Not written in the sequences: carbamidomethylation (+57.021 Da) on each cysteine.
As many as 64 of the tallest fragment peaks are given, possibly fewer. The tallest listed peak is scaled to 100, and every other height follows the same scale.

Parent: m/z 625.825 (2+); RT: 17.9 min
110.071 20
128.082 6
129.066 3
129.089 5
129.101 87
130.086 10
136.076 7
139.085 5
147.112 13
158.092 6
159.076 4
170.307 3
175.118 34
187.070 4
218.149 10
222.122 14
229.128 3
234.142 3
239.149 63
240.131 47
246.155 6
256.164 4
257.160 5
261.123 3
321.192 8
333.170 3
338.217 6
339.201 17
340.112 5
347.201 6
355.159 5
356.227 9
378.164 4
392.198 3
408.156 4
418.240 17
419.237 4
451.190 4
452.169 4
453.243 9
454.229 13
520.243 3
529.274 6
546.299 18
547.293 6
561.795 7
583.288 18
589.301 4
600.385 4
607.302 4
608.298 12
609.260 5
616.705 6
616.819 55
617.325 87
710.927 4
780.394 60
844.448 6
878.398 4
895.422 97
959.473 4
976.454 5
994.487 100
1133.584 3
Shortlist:
* QKVDYAQATAR | confident, 99%
Modified residues: none | Formula: C53H87N17O18 | Share of listed intensity explained: 69% | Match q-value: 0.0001 | Residues whose order the peaks leave open: none
Fragment matches: 175.118: y_1 +R, 246.155: y_2 +A, 347.201: y_3 +T, 418.240: y_4 +A, 546.299: y_5 +Q, 617.325: y_6 +A, 780.394: y_7 +Y, 895.422: y_8 +D, 994.487: y_9 +V, 561.795: y_10(2+) +K, 257.160: b_2 +QK, 356.227: b_3 +V, 158.092: y_1-NH3, 229.128: y_2-NH3, 529.274: y_5-NH3, 878.398: y_8-NH3, 239.149: b_2-H2O, 240.131: b_2-NH3, 338.217: b_3-H2O, 339.201: b_3-NH3, 453.243: b_4-H2O, 454.229: b_4-NH3, 616.819: precursor-H2O(2+), 378.164: int. VDY, 136.076: Y immonium

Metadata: The proteins underwent trypsin digestion. Fragmentation by HCD; spectra measured on Orbitrap Exploris 480.